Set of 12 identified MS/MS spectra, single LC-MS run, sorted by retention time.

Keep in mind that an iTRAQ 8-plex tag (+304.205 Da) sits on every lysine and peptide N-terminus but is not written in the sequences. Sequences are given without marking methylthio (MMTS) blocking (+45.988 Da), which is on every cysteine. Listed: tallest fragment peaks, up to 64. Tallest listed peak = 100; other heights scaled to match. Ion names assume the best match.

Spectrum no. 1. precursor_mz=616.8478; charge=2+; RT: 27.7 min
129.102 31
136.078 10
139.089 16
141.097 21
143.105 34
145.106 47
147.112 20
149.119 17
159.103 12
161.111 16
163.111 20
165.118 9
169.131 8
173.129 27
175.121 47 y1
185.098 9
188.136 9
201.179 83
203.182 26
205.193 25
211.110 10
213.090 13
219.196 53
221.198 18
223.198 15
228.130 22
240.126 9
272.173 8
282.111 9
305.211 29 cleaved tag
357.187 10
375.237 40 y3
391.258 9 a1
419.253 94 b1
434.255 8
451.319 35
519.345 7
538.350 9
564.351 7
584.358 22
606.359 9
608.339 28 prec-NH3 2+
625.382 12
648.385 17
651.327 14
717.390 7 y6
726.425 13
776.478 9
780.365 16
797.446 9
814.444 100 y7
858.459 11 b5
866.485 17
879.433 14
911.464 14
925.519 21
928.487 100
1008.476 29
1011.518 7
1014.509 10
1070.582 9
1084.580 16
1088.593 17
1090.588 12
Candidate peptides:
- NPVQDTVR (confidence 95%)
PTMs: only the fixed ones
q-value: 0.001
From protein: Dirigent protein (Lalb_Chr04g0263931, A0A6A5MDA4)
Residues: 139-146
Precursor neutral mass: 1231.681 Da
Order not fixed by the main ion series: V3-D5, T6-V7

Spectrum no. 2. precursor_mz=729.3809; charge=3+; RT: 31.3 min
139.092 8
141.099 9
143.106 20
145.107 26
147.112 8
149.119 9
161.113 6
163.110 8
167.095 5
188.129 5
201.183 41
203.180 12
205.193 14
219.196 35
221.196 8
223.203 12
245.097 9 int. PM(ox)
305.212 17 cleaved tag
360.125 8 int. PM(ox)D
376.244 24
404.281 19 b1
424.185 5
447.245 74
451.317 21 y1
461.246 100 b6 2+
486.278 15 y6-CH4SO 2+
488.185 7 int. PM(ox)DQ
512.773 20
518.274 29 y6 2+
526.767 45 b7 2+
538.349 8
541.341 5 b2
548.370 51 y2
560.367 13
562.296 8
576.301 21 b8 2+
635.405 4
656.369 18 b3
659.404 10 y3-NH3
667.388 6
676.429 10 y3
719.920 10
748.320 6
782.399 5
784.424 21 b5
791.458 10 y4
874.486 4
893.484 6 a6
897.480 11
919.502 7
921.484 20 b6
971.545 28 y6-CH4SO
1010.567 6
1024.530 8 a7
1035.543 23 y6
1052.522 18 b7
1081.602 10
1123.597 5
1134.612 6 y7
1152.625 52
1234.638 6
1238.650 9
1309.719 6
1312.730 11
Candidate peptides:
- VHDAGHMVPM(ox)DQPK (confidence 99%)
PTMs: oxidation on M10
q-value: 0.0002
Precursor neutral mass: 2185.121 Da
Order not fixed by the main ion series: A4-G5, P9-M10

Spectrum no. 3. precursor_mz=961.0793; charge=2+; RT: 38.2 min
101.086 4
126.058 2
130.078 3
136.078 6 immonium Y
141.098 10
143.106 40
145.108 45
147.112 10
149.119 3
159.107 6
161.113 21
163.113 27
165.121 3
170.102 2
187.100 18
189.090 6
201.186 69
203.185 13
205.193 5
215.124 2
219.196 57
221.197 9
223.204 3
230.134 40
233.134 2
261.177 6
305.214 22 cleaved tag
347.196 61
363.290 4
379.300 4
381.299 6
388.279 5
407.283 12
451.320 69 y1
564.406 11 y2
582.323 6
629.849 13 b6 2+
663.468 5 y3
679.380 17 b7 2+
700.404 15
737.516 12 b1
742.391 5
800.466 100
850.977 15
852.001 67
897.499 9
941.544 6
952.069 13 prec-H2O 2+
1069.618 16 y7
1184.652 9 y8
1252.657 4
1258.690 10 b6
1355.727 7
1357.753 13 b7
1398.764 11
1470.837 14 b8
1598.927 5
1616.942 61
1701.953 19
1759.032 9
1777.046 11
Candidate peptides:
- KDGGYEVIK (confidence 98%)
PTMs: only the fixed ones
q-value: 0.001
From protein: Glutamine synthetase (LLUT_LOCUS33636, A0AAV1YEX0)
Residues: 260-268
Precursor neutral mass: 1920.144 Da
Order not fixed by the main ion series: G3-E6

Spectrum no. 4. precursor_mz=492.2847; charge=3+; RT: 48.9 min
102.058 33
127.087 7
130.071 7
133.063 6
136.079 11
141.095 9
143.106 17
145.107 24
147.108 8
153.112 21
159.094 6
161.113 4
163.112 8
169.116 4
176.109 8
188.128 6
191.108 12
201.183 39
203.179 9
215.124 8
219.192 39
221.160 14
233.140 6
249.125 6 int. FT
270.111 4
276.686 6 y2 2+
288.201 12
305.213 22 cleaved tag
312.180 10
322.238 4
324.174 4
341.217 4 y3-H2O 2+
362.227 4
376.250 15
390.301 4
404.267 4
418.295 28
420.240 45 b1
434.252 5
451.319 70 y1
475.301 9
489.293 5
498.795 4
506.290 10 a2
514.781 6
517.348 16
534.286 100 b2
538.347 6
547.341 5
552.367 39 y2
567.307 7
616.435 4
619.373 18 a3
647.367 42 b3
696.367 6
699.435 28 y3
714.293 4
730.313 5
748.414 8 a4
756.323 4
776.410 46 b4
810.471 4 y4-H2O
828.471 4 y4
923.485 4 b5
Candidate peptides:
- DNLEFTK (confidence 99%)
PTMs: only the fixed ones
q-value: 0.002
Precursor neutral mass: 1473.832 Da
Order not fixed by the main ion series: none

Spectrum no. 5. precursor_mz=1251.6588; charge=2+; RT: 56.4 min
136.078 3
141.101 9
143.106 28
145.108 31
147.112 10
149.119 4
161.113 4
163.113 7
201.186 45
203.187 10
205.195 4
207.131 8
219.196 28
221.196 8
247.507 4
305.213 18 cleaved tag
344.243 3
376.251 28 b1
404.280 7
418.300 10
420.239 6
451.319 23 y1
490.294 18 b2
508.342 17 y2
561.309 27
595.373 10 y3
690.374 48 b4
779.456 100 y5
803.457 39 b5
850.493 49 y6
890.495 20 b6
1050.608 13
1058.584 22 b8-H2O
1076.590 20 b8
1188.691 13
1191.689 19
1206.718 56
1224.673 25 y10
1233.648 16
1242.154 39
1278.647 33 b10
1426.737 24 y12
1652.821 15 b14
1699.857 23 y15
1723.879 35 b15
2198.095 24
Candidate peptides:
- ANAEISSVSDSTSVAPSSGK (confidence 99%)
PTMs: only the fixed ones
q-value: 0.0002
From protein: 26S proteasome non-ATPase regulatory subunit 1 homolog (Lalb_Chr16g0387381, A0A6A4PBP6)
Residues: 866-885
Precursor neutral mass: 2501.303 Da
Order not fixed by the main ion series: A3-E4, S7-V8, S9-D10, S11-V14, P16-S17

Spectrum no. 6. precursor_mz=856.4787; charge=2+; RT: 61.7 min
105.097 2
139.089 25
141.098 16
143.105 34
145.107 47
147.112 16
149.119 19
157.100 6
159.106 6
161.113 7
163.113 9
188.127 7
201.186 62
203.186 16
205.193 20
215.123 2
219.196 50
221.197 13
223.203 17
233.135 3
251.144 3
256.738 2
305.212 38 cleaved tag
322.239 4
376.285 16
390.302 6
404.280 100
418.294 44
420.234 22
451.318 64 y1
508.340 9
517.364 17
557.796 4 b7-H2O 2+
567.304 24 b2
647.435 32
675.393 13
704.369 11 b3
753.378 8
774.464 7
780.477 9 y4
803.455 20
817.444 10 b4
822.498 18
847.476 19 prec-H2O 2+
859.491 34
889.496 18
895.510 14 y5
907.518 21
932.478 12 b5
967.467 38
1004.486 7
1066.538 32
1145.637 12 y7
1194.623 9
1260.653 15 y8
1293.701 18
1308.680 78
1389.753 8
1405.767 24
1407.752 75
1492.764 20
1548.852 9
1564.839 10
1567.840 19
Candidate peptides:
- FDHIDISEK (confidence 90%)
PTMs: only the fixed ones
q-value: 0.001
Precursor neutral mass: 1710.943 Da
Order not fixed by the main ion series: I6-E8

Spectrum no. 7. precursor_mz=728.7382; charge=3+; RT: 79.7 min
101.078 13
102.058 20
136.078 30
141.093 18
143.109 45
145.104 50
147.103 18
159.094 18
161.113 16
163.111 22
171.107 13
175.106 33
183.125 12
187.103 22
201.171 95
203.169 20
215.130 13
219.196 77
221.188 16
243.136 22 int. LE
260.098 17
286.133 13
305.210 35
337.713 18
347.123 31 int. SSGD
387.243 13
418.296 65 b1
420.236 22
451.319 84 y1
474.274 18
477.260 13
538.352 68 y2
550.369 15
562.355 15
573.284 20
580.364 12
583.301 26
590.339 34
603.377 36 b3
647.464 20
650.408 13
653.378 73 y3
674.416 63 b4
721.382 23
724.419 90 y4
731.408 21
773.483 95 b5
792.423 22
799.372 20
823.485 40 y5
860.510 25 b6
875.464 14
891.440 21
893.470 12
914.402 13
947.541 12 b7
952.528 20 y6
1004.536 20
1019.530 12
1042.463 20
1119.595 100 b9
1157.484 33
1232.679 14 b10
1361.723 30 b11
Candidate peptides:
- LGQAVSSGDLEVADSK (confidence 99%)
PTMs: only the fixed ones
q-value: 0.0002
From protein: Uncharacterized protein (Lalb_Chr10g0103681, A0A6A4PWX7)
Residues: 466-481
Precursor neutral mass: 2183.193 Da
Order not fixed by the main ion series: G2-Q3, G8-D9

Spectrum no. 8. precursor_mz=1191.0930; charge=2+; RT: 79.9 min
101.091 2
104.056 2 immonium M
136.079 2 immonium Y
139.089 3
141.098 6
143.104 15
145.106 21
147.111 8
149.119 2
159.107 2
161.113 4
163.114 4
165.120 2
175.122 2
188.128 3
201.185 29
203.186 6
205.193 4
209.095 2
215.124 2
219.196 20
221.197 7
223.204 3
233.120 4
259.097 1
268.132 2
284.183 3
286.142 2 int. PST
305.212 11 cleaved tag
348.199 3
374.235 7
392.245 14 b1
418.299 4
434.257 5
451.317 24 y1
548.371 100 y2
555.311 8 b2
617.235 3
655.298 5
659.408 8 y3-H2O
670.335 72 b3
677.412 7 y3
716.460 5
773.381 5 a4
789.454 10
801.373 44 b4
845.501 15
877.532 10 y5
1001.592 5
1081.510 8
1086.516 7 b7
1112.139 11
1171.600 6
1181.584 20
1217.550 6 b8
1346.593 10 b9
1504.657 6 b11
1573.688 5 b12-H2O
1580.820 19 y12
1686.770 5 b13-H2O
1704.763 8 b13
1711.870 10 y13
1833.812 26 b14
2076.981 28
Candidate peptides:
- SYDMPSTMESASLEPK (confidence 99%)
PTMs: only the fixed ones
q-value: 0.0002
Precursor neutral mass: 2380.171 Da
Order not fixed by the main ion series: P5-T7, S10-A11, S12-L13

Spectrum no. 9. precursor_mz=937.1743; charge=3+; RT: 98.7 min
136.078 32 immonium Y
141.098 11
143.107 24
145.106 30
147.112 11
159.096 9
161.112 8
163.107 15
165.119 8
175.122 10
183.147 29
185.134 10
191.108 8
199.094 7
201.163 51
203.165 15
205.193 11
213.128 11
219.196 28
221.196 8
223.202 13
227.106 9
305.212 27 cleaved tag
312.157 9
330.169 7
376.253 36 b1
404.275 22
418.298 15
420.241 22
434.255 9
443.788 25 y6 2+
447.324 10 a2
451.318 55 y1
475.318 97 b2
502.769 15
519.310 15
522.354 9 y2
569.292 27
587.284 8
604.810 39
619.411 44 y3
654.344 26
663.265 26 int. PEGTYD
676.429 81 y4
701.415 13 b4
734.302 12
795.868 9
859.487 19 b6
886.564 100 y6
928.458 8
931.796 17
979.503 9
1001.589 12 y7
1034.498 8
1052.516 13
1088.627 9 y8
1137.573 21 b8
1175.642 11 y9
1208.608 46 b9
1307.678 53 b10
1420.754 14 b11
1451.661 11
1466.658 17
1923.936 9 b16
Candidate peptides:
- AVPEGTYDAVIVDSSDPIGPAK (confidence 99%)
PTMs: only the fixed ones
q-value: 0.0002
Precursor neutral mass: 2808.501 Da
Order not fixed by the main ion series: P3-E4, G5-T6, Y7-D8, V12-D13, P17-I18

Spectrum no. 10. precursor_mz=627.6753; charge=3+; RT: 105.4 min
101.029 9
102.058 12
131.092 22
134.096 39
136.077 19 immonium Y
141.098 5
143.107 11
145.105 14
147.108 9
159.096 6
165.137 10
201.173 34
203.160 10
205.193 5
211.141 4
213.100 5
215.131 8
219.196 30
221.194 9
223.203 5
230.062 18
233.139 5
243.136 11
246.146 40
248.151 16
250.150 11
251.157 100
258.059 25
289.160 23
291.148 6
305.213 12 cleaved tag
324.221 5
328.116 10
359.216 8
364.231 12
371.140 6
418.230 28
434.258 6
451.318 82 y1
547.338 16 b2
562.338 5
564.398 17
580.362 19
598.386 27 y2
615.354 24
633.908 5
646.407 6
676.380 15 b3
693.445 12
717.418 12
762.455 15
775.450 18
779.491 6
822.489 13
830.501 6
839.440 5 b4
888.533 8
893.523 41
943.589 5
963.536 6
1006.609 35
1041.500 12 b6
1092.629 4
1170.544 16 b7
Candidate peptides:
- IEEYSDEIFK (confidence 99%)
PTMs: only the fixed ones
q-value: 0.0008
Precursor neutral mass: 1880.004 Da
Order not fixed by the main ion series: I1-E2, S5-D6
Probably co-isolated: EIVEIPDDVLK/3 at m/z 626.71, with y2 564.398, b3 646.407, b4 775.450, b5 888.533, y5 893.523

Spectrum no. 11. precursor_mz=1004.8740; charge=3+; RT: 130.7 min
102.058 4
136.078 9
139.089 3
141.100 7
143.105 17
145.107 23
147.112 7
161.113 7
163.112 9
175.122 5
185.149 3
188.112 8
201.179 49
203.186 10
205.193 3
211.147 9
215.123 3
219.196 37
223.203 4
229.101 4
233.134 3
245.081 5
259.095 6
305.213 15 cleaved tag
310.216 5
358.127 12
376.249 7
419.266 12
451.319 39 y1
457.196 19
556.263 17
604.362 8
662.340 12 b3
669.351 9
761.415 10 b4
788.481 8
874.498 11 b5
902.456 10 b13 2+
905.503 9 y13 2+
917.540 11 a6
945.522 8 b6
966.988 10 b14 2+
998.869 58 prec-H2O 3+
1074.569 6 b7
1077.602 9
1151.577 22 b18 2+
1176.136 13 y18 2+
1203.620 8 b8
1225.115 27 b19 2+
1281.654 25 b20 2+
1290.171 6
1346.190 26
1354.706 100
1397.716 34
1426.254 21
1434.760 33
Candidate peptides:
- NNEVLAEEISERDEAALNFLK (confidence 99%)
PTMs: only the fixed ones
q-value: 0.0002
Precursor neutral mass: 3011.600 Da
Order not fixed by the main ion series: N1-E3, I9-D13, A15-N18

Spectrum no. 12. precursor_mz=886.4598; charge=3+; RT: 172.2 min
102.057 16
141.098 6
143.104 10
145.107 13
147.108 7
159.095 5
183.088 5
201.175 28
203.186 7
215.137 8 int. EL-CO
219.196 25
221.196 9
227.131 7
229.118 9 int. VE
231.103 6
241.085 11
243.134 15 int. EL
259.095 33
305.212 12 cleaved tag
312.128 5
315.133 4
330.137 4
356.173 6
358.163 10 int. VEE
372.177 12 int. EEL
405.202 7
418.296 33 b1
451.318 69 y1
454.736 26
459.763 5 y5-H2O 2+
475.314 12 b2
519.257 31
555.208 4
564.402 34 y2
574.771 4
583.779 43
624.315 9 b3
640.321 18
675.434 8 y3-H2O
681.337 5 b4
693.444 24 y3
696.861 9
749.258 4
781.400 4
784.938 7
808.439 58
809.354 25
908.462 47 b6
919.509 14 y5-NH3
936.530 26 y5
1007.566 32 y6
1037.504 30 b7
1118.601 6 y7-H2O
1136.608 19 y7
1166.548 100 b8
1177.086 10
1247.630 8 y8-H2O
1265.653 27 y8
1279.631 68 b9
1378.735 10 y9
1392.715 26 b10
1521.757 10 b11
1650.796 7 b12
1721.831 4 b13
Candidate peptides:
- LGCGQVEELIEEAQDELK (confidence 99%)
PTMs: only the fixed ones
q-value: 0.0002
Precursor neutral mass: 2656.358 Da
Order not fixed by the main ion series: Q5-V6, Q14-D15

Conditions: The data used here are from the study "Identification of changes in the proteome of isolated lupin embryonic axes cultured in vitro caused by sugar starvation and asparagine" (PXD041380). The study covers Lupinus albus and Lupinus mutabilis. The study asks how sugar starvation and asparagine feeding change the proteome of lupin embryonic axes, with a focus on lipid breakdown, peroxisomes and autophagy. Embryonic axes of white lupin and Andean lupin were isolated from imbibed seeds and cultured for 96 h in the dark on Heller medium with or without 60 mM sucrose, each with or without 35 mM asparagine. Proteins were compared by multiplexed iTRAQ labelling in three independent experiments. Recorded for this sample: material: embryonic axes; time: 96 h in vitro culture; medium: Heller medium. Digestion: trypsin. MS used: Q Exactive.